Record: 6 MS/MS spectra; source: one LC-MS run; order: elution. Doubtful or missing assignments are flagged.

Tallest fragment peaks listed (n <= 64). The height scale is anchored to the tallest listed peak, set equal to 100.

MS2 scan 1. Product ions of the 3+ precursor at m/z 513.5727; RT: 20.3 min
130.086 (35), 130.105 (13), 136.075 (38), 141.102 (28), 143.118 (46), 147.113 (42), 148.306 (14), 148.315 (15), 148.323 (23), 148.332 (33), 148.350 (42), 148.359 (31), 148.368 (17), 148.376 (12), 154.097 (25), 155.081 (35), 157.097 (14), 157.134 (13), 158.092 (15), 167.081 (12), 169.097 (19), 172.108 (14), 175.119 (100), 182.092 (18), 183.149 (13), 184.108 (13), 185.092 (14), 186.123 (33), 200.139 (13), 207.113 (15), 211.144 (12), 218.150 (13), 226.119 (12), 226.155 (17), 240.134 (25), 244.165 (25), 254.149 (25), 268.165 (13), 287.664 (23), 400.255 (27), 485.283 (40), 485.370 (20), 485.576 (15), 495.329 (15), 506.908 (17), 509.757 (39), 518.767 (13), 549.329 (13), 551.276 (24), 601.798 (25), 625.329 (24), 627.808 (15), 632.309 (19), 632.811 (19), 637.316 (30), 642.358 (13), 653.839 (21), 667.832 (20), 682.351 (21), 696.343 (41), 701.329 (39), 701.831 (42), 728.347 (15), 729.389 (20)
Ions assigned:
175.119 → y1 +R
632.309 → y10++
667.832 → y11++ +A
696.343 → y12++ +G
158.092 → y1-NH3
509.757 → y8-NH3++
632.811 → y10++ isotope
Leading candidate: M[Oxidation]GANNLERM[Dioxidation]GLER, probability 35%

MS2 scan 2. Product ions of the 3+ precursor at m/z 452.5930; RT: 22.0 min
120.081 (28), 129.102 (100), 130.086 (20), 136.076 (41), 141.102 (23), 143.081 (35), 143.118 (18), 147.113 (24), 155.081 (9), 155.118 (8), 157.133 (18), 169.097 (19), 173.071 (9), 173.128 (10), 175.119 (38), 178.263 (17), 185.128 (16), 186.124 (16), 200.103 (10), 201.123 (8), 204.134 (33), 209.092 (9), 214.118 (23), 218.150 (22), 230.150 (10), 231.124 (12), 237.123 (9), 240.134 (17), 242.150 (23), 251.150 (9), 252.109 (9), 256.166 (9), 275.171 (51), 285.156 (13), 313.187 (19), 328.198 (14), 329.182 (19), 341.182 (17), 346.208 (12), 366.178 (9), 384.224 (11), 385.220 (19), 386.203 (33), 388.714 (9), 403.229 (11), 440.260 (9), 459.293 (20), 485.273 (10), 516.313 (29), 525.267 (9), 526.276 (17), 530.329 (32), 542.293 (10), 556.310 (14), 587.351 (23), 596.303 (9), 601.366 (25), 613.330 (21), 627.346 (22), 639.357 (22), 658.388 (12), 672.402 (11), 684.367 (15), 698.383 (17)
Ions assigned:
147.113 → y1 +K
218.150 → y2 +A
346.208 → y3 +Q
459.293 → y4 +L
230.150 → y4++
530.329 → y5 +A
601.366 → y6 +A
672.402 → y7 +A
542.293 → b5
613.330 → b6 +A
684.367 → b7 +A
129.102 → y1-H2O
130.086 → y1-NH3
201.123 → y2-NH3
328.198 → y3-H2O
329.182 → y3-NH3
525.267 → b5-NH3
596.303 → b6-NH3
214.118 → int AAA
256.166 → int AAL
285.156 → int AAAA
313.187 → int ALQ
384.224 → int AALQ
Leading candidate: VDK[Carbamidomethyl]AAAAAAALQAK, probability 65%; alternatively VD[Carbamidomethyl]KAAAAAAALQAK, probability 5%
These differ only in where the modification sits.

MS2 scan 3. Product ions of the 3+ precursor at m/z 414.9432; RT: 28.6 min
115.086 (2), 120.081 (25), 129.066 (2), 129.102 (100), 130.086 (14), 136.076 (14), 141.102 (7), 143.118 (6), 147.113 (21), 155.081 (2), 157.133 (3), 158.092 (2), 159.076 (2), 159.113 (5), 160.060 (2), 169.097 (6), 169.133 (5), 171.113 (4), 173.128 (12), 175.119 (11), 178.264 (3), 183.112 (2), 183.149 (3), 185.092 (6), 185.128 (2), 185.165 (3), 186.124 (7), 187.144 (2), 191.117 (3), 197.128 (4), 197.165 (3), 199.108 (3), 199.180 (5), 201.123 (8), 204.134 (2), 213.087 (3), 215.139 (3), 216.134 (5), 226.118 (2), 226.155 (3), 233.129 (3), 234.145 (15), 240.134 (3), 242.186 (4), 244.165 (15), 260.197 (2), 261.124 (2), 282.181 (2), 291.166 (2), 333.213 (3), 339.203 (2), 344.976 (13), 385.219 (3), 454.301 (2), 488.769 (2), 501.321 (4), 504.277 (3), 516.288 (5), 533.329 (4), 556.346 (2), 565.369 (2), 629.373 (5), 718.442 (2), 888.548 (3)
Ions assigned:
147.113 → y1 +K
234.145 → y2 +S
333.213 → y3 +V
533.329 → y5 +SL
718.442 → y6 +K[Carbamidomethyl]
888.548 → y8 +GL
501.321 → y9++ +L
565.369 → y10++ +K
242.186 → b2 +IK
129.102 → y1-H2O
130.086 → y1-NH3
216.134 → y2-H2O
215.139 → y4-NH3++
169.133 → b3-H2O++
Leading candidate: IKLGLK[Carbamidomethyl]SLVSK, probability 45%; alternatively IKLGIK[Carbamidomethyl]SLVSK, probability 45%
Leucine and isoleucine cannot be told apart here.

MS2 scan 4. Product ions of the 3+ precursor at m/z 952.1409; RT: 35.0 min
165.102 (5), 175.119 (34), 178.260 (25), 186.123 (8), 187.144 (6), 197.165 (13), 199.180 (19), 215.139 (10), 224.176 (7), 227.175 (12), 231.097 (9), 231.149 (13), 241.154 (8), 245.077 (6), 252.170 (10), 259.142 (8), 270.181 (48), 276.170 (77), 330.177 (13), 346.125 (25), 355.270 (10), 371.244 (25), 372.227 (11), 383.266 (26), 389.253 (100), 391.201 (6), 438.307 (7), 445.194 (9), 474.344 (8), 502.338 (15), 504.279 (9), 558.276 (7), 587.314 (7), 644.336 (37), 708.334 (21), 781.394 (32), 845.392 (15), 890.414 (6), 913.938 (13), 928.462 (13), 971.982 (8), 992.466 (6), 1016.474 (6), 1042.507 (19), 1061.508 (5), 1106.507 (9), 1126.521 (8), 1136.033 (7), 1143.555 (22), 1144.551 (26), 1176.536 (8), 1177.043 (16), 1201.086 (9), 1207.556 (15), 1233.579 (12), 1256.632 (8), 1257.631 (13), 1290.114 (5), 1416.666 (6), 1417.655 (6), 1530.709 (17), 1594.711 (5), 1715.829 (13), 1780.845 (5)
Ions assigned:
175.119 → y1 +R
504.279 → y4 +DLT
708.334 → y6 +GM[Oxidation]
845.392 → y7 +H
992.466 → y8 +F
1106.507 → y9 +N
1207.556 → y10 +T
1594.711 → y13 +NC[Carbamidomethyl]L
890.414 → y15++ +GK
1061.508 → y18++ +DVQ
1176.536 → y20++ +TE
276.170 → b2 +FK
389.253 → b3 +L
502.338 → b4 +I
587.314 → y5-CH4SO
644.336 → y6-CH4SO
781.394 → y7-CH4SO
928.462 → y8-CH4SO
1042.507 → y9-CH4SO
1143.555 → y10-CH4SO
1256.632 → y11-CH4SO
1416.666 → y12-CH4SO
1530.709 → y13-CH4SO
1715.829 → y15-CH4SO
259.142 → b2-NH3
371.244 → b3-H2O
372.227 → b3-NH3
186.123 → b3-H2O++
474.344 → a4
346.125 → int TED
355.270 → int KLI
445.194 → int TEDV
1144.551 → y10-CH4SO isotope
1177.043 → y20++ isotope
1257.631 → y11-CH4SO isotope
Leading candidate: FKLITEDVQGKNC[Carbamidomethyl]LTNFHGM[Oxidation]DLTR at M+1, probability 70%; alternatively FKLITEDVQGKNC[Carbamidomethyl]LTNFHGM[Oxidation]LDTR at M+1, probability 25%
Two adjacent residues could be the other way round.

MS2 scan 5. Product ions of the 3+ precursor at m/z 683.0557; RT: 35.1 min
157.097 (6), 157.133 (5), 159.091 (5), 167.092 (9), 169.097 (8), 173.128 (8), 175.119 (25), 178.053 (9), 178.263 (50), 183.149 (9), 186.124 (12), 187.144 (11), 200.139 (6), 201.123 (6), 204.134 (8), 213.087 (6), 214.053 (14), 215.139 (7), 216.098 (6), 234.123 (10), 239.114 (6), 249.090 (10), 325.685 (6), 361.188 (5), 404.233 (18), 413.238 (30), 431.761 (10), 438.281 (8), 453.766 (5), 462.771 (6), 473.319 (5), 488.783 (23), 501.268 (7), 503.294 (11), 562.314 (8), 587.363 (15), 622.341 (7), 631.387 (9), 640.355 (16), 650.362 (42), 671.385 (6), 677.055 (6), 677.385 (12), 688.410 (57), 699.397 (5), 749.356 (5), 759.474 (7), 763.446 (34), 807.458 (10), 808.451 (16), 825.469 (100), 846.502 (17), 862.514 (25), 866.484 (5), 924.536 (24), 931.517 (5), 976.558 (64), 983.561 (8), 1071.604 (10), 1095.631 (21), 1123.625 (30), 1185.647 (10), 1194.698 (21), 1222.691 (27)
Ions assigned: nothing assigned
Leading candidate: none found

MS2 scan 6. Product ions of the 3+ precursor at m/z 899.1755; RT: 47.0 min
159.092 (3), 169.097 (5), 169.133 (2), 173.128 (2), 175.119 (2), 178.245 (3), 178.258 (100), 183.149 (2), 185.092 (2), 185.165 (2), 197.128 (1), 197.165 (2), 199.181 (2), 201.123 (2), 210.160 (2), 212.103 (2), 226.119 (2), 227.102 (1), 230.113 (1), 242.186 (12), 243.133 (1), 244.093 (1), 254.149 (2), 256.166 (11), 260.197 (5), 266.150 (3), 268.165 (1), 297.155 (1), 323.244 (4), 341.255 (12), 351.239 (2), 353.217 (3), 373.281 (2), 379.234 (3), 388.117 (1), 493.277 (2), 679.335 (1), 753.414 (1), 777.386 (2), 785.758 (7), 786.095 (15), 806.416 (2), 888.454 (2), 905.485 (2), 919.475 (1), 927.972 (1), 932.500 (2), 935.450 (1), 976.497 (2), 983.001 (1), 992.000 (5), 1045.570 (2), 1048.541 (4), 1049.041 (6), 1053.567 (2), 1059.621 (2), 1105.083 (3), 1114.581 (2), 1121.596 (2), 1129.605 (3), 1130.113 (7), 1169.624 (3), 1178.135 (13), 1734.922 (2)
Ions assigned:
260.197 → y2 +LK
373.281 → y3 +L
1059.621 → y9
1734.922 → y15
1045.570 → y18++ +INQ
1129.605 → y20++ +PA
1178.135 → y21++ +P
785.758 → y21+++
242.186 → b2 +LK
341.255 → b3 +V
1169.624 → y21-NH3++
323.244 → b3-H2O
351.239 → b7-H2O++
266.150 → int PPA
379.234 → int PPAI
493.277 → int PPAIN
786.095 → y21+++ isotope
1130.113 → y20++ isotope
Leading candidate: LKVPPAINQFTQALDRQTATQ[Deamidated]LLK, probability 40%; alternatively LKVPPAINQFTQALDRQ[Deamidated]TATQLLK, probability 35%
These differ only in where the modification sits.

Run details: The specimen is from Homo sapiens. The study repurposes the cardiac glycoside Lanatoside C (Lac) as an inhibitor of the FOXP3/RUNX1 complex in regulatory T cells. Lac causes proteasomal degradation of RUNX1. To find the E3 ligase responsible, HEK293T cells expressing tagged RUNX1 were treated with MG132 and Lac, and RUNX1 immunoprecipitates (with IgG control) were analysed by IP-MS in three biological replicates. Experimental condition: strain: HEK293T expressing RUNX1-Clu-Myc; genotype: overexpression of RUNX1-Clu-Myc; treatment: MG132 then Lanatoside C; dose: MG132 5 µM; time: MG132 1 h, then Lanatoside C 6 h. Enzyme: trypsin. Setup: Orbitrap Fusion Lumos, HCD.